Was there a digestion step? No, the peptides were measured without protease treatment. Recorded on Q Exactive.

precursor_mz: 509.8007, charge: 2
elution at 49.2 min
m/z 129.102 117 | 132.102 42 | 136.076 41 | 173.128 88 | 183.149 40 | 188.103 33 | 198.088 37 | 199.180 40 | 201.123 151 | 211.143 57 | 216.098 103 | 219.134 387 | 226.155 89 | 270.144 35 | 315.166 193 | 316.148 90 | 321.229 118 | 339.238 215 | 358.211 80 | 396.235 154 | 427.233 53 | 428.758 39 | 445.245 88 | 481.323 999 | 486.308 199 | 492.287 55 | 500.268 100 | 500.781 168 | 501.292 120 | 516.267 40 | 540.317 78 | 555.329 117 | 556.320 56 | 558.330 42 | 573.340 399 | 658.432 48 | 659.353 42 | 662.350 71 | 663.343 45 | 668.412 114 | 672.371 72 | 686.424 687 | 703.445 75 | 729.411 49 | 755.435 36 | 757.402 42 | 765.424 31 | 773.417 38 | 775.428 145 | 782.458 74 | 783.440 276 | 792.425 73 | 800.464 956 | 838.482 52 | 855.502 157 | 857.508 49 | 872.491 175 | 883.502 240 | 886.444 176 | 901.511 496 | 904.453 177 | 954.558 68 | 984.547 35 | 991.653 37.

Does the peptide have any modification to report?
No, none.

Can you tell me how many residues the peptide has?
The peptide is 9 residues long.

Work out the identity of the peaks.
219.134	y2 +TV
226.155	b2 +KP
339.238	b3 +I
486.308	b4 +F
573.340	b5 +S
686.424	b6 +L
800.464	b7 +N
901.511	b8 +T
201.123	y2-H2O
315.166	y3-H2O
316.148	y3-NH3
516.267	y5-NH3
662.350	y6-H2O
775.428	y7-H2O
872.491	y8-H2O
321.229	b3-H2O
555.329	b5-H2O
668.412	b6-H2O
782.458	b7-H2O
783.440	b7-NH3
883.502	b8-H2O
658.432	a6
183.149	internal PI-CO
188.103	internal NT-CO
198.088	internal NT-H2O
211.143	internal PI
216.098	internal NT
358.211	internal PIF
445.245	internal PIFS
558.330	internal PIFSL
672.371	internal PIFSLN

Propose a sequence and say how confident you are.
KPIFSLNTV
Match confidence: 99%